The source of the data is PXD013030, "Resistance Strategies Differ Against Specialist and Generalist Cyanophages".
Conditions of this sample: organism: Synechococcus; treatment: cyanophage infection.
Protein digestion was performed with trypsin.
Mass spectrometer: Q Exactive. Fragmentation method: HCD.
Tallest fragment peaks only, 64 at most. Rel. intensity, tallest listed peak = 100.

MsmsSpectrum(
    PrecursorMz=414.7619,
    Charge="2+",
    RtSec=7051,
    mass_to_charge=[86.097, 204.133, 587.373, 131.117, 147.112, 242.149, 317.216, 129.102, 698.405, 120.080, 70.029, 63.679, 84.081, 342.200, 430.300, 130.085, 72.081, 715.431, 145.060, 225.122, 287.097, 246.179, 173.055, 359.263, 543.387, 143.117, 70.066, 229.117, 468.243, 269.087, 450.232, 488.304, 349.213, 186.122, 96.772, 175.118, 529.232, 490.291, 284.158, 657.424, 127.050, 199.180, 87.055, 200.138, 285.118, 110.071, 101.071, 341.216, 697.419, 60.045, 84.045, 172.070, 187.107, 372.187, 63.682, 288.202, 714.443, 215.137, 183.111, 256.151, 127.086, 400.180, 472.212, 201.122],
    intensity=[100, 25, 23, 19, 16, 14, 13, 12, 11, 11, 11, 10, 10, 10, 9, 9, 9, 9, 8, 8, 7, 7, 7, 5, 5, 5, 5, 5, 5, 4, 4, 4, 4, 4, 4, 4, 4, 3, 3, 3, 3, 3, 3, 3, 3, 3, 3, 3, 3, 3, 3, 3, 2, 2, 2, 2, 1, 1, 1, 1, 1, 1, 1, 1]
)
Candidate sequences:
* LQVELVK, confident
Mods: none
Matched intensity: 55%
Bond coverage: 6 of 6
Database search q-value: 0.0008
Measured neutral mass: 827.509 Da
Order not shown by the fragments: none
Fragment annotation:
immonium V: 72.081
immonium E-H2O: 84.045
immonium K-NH3: 84.081
immonium L/I: 86.097
immonium Q: 101.071
y1-H2O: 129.102
y1-NH3: 130.085
y1: 147.112
int(VE-CO): 201.122
b2-NH3: 225.122
int(VE): 229.117
b2: 242.149
y2: 246.179
b3: 341.216
int(VEL): 342.200
y6-H2O 2+: 349.213
y3: 359.263
y4: 488.304
y5: 587.373
y6-H2O: 697.419
y6-NH3: 698.405
y6: 715.431